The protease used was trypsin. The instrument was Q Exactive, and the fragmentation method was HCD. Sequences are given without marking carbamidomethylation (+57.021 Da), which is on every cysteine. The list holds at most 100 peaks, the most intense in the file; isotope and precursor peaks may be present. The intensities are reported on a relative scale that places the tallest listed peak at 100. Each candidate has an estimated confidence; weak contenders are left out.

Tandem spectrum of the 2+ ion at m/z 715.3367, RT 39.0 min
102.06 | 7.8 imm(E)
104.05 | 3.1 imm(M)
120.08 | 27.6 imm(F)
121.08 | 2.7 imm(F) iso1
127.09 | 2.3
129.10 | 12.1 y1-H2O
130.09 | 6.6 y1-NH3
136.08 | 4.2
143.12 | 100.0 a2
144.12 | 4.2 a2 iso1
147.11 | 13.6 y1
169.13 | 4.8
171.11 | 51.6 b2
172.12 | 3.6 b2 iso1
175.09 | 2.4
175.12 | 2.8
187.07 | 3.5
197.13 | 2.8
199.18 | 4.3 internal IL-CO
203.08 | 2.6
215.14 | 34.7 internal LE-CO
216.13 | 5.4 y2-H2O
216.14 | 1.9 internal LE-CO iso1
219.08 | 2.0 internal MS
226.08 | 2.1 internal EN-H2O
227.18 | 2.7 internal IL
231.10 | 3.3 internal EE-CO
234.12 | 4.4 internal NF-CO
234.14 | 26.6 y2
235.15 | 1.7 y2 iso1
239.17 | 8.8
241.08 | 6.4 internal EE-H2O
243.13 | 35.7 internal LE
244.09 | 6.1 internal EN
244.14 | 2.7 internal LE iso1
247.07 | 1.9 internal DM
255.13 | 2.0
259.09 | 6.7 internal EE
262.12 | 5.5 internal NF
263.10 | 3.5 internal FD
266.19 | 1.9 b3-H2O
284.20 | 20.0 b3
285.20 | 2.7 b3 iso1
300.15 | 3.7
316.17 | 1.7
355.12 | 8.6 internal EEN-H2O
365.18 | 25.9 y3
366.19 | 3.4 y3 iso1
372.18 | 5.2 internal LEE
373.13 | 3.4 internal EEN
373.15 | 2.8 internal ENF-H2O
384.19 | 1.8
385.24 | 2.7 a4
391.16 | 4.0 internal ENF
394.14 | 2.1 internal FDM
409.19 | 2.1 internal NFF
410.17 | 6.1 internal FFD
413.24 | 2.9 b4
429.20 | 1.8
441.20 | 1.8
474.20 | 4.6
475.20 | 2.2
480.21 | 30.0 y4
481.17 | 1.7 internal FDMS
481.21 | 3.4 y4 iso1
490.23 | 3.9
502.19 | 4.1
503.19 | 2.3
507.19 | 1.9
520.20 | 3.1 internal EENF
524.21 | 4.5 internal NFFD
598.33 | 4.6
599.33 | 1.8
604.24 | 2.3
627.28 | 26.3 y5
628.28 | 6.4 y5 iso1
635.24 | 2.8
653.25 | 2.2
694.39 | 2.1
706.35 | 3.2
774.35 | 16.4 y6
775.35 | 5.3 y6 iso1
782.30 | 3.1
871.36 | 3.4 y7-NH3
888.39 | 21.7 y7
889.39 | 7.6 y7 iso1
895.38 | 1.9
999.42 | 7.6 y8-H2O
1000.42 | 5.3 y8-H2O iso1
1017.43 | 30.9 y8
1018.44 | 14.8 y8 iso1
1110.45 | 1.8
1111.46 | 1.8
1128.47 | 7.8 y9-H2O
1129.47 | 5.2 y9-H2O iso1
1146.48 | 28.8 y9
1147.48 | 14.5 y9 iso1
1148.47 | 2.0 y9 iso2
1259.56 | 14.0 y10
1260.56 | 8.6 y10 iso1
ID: GILEENFFDMSK [firm, 99%]
Chemical formula: C64H96N14O21S
Bond coverage: 10 of 11
From protein: Pyrophosphate--fructose 6-phosphate 1-phosphotransferase (pfp, A3DCA6)
Position in protein: 49-60
Taxon: Acetivibrio thermocellus
Residues whose order the peaks leave open: G1-I2